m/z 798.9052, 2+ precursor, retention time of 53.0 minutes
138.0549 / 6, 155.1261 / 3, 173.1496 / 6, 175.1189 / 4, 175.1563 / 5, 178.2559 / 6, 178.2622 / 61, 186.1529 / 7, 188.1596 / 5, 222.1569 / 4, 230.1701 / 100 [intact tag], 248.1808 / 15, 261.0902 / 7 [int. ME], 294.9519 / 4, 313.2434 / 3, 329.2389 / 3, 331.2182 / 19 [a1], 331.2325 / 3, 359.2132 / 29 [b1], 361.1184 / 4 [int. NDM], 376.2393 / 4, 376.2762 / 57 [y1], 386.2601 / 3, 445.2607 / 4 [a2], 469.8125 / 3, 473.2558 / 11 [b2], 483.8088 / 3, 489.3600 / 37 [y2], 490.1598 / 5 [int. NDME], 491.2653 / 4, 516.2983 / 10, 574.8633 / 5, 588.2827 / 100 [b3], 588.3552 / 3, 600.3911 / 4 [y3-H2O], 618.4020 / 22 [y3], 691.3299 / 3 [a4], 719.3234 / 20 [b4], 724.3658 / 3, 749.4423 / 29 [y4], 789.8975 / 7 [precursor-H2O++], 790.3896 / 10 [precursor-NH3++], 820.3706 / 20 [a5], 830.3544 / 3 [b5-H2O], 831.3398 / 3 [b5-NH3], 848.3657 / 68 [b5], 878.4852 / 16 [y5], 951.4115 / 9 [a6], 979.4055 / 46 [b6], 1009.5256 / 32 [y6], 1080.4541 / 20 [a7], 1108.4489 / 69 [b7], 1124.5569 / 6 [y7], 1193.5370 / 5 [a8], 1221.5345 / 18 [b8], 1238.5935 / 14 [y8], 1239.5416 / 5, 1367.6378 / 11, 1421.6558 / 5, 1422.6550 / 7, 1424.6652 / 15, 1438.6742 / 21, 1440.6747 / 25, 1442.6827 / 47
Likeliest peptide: [TMT6plex]-ENDMEMEIK[TMT6plex]
Estimated confidence: very high
Mods: a TMT 6/10/11-plex tag on the N-terminus and a TMT 6/10/11-plex tag on K9
Molecular formula: C61[13C]8H115N13[15N]2O23S2
Theoretical neutral mass: 1595.7941 Da
Precursor mass error: +1.1 ppm
Explained intensity: 72%
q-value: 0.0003
Precursor neutral mass: 1595.796 Da
Order not fixed by the main ion series: none

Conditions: Source species: Cricetulus griseus. Recorded for this sample: tmt channels: CHO-K1-IgG cells, CHL-YN-IgG cells, lung tissue (triplicates); fraction: 23. The peptides come from proteins digested with trypsin. Data were collected with HCD fragmentation on Orbitrap Fusion Lumos.